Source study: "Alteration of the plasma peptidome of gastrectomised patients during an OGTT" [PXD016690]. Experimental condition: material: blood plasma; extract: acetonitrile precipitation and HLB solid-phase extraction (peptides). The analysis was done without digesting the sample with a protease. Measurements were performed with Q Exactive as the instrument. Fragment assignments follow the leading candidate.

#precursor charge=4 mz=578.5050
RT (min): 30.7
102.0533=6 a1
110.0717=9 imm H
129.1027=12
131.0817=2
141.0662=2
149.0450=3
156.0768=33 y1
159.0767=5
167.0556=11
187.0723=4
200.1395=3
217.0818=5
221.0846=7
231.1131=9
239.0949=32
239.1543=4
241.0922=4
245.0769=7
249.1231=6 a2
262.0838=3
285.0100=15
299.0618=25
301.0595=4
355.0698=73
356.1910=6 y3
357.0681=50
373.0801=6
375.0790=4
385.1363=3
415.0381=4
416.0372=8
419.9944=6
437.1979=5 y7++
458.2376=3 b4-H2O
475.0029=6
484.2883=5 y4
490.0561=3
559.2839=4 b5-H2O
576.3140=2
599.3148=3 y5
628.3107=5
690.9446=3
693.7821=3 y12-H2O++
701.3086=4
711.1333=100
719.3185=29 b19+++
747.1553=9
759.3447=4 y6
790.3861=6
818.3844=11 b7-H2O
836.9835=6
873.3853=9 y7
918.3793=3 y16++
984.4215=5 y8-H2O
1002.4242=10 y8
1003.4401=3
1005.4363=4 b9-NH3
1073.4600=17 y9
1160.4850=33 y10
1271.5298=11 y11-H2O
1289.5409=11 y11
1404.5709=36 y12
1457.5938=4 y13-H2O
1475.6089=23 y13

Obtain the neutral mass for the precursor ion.
Using (m/z − 1.00728) × 4, the mass is 2309.991 Da.

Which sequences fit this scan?
EFAKTC(+57.02)VADESAENC(+57.02)DKSLH
Confidence in the match: 0.99

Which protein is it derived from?
Albumin (ALB, P02768), residues 72 to 91.